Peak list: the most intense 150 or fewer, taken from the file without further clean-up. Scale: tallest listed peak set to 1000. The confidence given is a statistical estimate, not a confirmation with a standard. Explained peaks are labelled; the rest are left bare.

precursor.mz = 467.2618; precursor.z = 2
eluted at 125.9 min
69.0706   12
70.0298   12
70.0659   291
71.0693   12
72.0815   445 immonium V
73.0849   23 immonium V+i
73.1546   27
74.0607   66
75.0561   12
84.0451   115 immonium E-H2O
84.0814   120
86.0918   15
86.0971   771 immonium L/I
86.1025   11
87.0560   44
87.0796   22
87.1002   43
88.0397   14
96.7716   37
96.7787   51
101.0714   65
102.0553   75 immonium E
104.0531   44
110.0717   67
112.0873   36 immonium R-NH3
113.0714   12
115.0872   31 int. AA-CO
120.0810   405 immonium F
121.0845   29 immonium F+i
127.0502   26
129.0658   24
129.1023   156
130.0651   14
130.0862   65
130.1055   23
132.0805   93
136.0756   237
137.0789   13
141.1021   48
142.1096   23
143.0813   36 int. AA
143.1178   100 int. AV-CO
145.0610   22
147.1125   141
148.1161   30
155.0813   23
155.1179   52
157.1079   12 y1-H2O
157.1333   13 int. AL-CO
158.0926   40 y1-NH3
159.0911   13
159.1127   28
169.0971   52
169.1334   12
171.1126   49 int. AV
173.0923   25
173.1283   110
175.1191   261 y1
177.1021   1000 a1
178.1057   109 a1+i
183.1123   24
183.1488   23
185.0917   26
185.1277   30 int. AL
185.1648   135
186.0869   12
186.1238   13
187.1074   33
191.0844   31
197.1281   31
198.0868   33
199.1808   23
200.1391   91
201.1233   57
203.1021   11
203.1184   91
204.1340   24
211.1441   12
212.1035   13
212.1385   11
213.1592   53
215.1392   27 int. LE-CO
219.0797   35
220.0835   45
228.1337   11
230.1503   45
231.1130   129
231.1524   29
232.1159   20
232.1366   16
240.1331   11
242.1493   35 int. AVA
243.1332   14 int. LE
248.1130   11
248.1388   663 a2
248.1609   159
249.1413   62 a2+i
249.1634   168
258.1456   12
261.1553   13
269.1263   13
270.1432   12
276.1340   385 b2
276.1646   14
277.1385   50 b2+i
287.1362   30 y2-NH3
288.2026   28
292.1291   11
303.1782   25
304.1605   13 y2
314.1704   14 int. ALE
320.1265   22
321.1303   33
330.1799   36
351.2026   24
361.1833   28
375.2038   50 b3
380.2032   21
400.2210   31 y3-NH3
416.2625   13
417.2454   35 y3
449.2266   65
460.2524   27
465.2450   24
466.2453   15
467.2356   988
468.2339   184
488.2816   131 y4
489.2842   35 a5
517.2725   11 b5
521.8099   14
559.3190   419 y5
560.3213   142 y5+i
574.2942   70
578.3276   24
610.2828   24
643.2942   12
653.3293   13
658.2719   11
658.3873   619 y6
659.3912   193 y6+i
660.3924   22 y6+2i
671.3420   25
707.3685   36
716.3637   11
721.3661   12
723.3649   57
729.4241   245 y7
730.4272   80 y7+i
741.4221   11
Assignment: (cam)-FAVAALER, probability 85%
PTMs: carbamidomethylation on the N-terminus | Formula: C42H68N12O12 | Calculated monoisotopic mass: 932.5080 Da | Mass error: +1.2 ppm | Matched intensity: 55% | Cleavages seen: 7 of 7 | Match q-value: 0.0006 | Neutral mass: 932.509 Da | Order not shown by the fragments: none

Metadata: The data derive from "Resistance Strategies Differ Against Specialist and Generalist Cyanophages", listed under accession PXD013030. Experimental condition: organism: Synechococcus; treatment: cyanophage infection. The proteins underwent trypsin digestion. Acquired on Q Exactive with HCD.